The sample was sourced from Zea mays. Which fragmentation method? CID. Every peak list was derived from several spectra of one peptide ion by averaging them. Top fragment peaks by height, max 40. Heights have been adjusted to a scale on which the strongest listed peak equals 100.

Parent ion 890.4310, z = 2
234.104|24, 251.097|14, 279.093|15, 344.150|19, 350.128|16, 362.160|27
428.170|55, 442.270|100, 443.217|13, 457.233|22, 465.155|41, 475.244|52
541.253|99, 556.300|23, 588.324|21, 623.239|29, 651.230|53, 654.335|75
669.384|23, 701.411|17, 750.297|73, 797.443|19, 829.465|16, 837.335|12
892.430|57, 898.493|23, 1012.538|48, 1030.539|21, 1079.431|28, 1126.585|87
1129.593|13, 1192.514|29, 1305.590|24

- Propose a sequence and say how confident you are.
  {"DYADWVSNQLILQTN": 0.99}

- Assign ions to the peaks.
  234.104 [y2], 251.097 [a2], 279.093 [b2], 344.150 [y3-H2O], 350.128 [b3], 362.160 [y3], 443.217 [int SNQL], 457.233 [y4-H2O], 465.155 [b4], 475.244 [y4], 588.324 [y5], 623.239 [a5], 651.230 [b5], 701.411 [y6], 750.297 [b6], 829.465 [y7], 837.335 [b7], 1012.538 [y9-H2O], 1030.539 [y9], 1079.431 [b9], 1129.593 [y10], 1192.514 [b10], 1305.590 [b11]

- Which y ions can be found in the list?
  y2, y3, y4, y5, y6, y7, y9 and y10.

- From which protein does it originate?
  Cytochrome c oxidase subunit 2 (COX2, P00412), residues 246 to 260.